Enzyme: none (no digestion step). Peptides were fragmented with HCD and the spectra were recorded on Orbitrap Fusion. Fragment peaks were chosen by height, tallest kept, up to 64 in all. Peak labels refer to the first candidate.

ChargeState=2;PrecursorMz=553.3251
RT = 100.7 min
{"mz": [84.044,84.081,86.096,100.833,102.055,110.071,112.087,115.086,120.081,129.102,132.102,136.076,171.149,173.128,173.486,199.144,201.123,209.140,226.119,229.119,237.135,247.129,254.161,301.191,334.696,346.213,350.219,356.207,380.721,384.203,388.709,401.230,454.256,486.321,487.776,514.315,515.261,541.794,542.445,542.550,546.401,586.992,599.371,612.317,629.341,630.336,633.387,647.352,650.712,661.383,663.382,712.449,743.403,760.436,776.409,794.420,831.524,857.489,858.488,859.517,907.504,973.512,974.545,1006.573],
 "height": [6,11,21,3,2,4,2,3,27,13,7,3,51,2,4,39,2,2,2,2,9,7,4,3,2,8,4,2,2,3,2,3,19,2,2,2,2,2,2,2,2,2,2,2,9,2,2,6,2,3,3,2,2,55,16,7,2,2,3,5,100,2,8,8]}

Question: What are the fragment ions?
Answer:
  86.096 Imm-L/I
  112.087 Imm-R-17
  120.081 Imm-F
  132.102 y1
  171.149 a2
  199.144 b2
  229.119 y2-18
  247.129 y2
  254.161 internal-PR
  346.213 b3
  380.721 y6^2
  401.230 internal-FPR
  454.256 y7^2
  487.776 b8^2
  514.315 internal-FPRI
  599.371 b5
  629.341 internal-PRIFD
  663.382 y5
  712.449 b6
  743.403 y6-17
  760.436 y6
  831.524 a7
  859.517 b7
  907.504 y7
  974.545 b8
  1006.573 y8

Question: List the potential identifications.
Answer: VVFPRIFDL
ID confidence: 99%